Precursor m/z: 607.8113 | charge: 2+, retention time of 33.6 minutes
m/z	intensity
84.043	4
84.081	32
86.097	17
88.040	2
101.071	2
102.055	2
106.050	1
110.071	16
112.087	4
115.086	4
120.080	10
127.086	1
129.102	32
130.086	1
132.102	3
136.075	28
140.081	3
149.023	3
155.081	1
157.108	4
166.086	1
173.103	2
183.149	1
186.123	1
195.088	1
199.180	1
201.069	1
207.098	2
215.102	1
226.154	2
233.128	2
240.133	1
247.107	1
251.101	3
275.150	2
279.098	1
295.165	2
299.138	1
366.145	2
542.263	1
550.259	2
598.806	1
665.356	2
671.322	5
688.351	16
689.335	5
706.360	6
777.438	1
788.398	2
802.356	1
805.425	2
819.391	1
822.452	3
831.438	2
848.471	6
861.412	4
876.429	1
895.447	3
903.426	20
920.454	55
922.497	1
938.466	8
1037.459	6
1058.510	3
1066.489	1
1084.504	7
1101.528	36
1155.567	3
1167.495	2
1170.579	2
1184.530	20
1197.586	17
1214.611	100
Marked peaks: y1 (132.102) | y2 (295.165) | y5 (665.356) | y7 (895.447) | y8 (1058.510) | b4 (550.259) | b5 (706.360) | b6 (805.425) | b7 (920.454) | b8^2 (542.263) | b5-18 (688.351) | b5-17 (689.335) | b6-17 (788.398) | b7-17 (903.426) | b8-17 (1066.489) | a6 (777.438) | precursor-18^2 (598.806) | precursor (1214.611) | imm. E-18 (84.043) | imm. L/I (86.097) | imm. D (88.040) | imm. E (102.055) | imm. R-17 (112.087) | imm. Y (136.075)
Proposed peptide: RYTERVDYL
Confidence in the match: near certain, 99%
Formula: C54H83N15O17; Calculated monoisotopic mass: 1213.6091 Da; Error: -0.9 ppm; Intensity explained: 52%; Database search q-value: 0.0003; Source protein: Ubiquitin carboxyl-terminal hydrolase 13 (USP13, Q92995); Protein positions: 490-498; Taxon: Homo sapiens; Measured neutral mass: 1213.608 Da; Stretches of unproven order: T3-E4

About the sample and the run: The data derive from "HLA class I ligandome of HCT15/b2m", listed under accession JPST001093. Organism: Homo sapiens. No enzymatic digestion preceded the measurement of these peptides. The instrument used was Q Exactive.